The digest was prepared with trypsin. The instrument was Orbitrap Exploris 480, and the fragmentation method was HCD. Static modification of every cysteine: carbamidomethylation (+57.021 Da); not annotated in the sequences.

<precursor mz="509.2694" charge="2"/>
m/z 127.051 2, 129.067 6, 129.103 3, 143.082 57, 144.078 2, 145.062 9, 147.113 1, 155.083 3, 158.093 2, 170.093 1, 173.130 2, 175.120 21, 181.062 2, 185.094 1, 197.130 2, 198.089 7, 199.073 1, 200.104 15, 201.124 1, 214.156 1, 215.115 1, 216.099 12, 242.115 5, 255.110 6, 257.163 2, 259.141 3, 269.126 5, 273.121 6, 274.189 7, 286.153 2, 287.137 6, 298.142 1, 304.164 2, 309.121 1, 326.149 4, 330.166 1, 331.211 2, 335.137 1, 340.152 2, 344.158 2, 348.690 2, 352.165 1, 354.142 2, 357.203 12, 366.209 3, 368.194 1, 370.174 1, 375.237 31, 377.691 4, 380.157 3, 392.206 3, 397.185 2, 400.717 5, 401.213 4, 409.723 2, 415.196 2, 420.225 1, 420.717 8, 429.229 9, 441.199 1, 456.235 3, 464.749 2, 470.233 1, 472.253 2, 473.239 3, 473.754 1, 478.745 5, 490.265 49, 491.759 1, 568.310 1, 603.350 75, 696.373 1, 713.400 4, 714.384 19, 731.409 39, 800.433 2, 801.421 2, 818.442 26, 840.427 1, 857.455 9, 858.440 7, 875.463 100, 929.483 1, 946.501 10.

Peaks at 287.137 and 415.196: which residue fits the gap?
Taking the difference yields 128.059, in agreement with glutamine (Q), residue mass 128.059.

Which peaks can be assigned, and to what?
[(175.120, "y1+"), (274.189, "y2+"), (375.237, "y3+"), (490.265, "y4+"), (603.350, "y5+"), (731.409, "y6+"), (366.209, "y6++"), (818.442, "y7+"), (409.723, "y7++"), (875.463, "y8+"), (946.501, "y9+"), (473.754, "y9++"), (143.082, "b2+"), (200.104, "b3+"), (287.137, "b4+"), (415.196, "b5+"), (158.093, "y1-NH3+"), (257.163, "y2-NH3+"), (472.253, "y4-H2O+"), (473.239, "y4-NH3+"), (713.400, "y6-H2O+"), (714.384, "y6-NH3+"), (357.203, "y6-H2O++"), (800.433, "y7-H2O+"), (801.421, "y7-NH3+"), (400.717, "y7-H2O++"), (401.213, "y7-NH3++"), (857.455, "y8-H2O+"), (858.440, "y8-NH3+"), (429.229, "y8-H2O++"), (464.749, "y9-H2O++"), (269.126, "b4-H2O+"), (397.185, "b5-H2O+"), (259.141, "a4+"), (127.051, "int. GS-H2O"), (129.067, "int. AG"), (145.062, "int. GS"), (173.130, "int. TV-CO"), (198.089, "int. SQ-H2O"), (201.124, "int. TV"), (216.099, "int. SQ"), (255.110, "int. GSQ-H2O"), (273.121, "int. GSQ"), (330.166, "int. LDT"), (344.158, "int. AGSQ")]

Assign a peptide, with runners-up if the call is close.
AAGSQLDTVR [firm]